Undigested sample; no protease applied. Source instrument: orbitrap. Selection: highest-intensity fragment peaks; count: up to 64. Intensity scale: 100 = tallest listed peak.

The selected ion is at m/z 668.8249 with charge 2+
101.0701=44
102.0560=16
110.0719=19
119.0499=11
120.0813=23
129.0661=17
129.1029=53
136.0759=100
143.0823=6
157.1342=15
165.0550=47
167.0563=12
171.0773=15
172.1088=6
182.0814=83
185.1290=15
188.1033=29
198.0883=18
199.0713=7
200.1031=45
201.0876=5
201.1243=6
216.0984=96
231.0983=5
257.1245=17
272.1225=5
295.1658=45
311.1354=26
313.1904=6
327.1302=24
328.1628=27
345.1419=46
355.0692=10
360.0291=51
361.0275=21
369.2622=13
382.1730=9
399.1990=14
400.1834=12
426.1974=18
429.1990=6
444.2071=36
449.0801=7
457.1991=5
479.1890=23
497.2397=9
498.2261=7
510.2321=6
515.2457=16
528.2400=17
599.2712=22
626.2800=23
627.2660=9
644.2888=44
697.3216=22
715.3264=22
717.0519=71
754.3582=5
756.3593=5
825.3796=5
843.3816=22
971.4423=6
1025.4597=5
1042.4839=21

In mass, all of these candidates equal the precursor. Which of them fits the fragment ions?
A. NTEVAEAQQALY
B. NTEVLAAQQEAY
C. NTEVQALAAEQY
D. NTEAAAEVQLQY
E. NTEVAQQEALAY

Final answer: A, NTEVAEAQQALY. Matched b and y ions per candidate: 11 for A, 4 for B, 4 for C, 3 for D and 6 for E.

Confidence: 99%
Marked peaks: Q immonium 101.0701 | E immonium 102.0560 | Y immonium 136.0759 | internal AL-CO 157.1342 | internal AQ-CO 172.1088 | y1 182.0814 | internal AL 185.1290 | a2 188.1033 | b2-H2O 198.0883 | b2-NH3 199.0713 | internal AQ 200.1031 | internal AE 201.0876 | b2 216.0984 | internal TE 231.0983 | internal QQ 257.1245 | internal AEA 272.1225 | y2 295.1658 | b3-H2O 327.1302 | internal AQQ 328.1628 | b3 345.1419 | internal AQQA 399.1990 | internal AEAQ 400.1834 | b4-H2O 426.1974 | internal EVAE 429.1990 | b4 444.2071 | b5-H2O 497.2397 | b5 515.2457 | b6-H2O 626.2800 | b6-NH3 627.2660 | b6 644.2888 | b7-H2O 697.3216 | b7 715.3264 | b8-H2O 825.3796 | b8 843.3816 | b9 971.4423 | b10-NH3 1025.4597 | b10 1042.4839